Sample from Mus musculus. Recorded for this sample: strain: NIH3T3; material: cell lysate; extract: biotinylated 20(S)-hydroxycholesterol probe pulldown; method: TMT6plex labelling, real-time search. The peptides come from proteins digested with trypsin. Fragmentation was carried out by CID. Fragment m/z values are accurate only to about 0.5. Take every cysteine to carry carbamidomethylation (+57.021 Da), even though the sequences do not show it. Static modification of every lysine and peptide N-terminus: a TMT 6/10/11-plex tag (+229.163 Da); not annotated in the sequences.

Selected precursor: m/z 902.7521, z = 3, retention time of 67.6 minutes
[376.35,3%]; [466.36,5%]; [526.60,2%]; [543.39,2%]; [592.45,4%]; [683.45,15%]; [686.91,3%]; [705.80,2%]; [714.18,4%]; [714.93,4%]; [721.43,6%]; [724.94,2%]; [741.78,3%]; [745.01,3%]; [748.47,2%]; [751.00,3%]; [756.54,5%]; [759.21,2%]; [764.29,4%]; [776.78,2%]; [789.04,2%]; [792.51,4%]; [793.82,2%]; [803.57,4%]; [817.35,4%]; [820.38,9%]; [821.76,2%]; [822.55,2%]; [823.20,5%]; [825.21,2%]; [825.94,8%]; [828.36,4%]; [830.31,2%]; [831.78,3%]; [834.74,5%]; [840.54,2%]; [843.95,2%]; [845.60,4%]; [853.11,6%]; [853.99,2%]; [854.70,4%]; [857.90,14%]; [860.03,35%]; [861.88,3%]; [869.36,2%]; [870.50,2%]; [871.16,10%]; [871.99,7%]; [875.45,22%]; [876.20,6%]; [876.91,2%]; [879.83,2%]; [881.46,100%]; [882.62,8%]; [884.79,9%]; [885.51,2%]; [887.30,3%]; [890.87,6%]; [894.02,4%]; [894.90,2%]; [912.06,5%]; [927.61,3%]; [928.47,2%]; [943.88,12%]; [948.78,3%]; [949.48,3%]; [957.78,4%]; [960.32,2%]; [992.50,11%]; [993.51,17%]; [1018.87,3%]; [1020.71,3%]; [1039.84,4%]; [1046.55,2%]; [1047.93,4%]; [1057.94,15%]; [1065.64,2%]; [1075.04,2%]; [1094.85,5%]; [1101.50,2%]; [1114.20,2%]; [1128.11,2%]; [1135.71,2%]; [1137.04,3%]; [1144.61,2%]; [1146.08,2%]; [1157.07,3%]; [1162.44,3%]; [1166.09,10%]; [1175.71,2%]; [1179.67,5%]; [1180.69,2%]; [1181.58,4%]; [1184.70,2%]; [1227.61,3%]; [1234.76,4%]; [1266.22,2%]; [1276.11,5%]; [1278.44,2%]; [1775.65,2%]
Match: DNKDTFGEM[Oxidation]SDGDM[Oxidation]QEQLR (90%)
From protein: Matrix-remodeling-associated protein 7 (Mxra7, Q9CZH7); Species: Mus musculus; Measured neutral mass: 2705.234 Da; Residues whose order the peaks leave open: N2-D4, T5-F6, G7-E8, M9-D11, G12-D13, M14-R19
Ions assigned: b8^2+ at 683.45, y13^2+ at 764.29, y6 at 820.38, b11^2+ at 857.90, b13^2+ at 943.88, y8 at 992.50, b6 at 1179.67, b6 iso1 at 1180.69, y18^2+ at 1181.58, y15 at 1775.65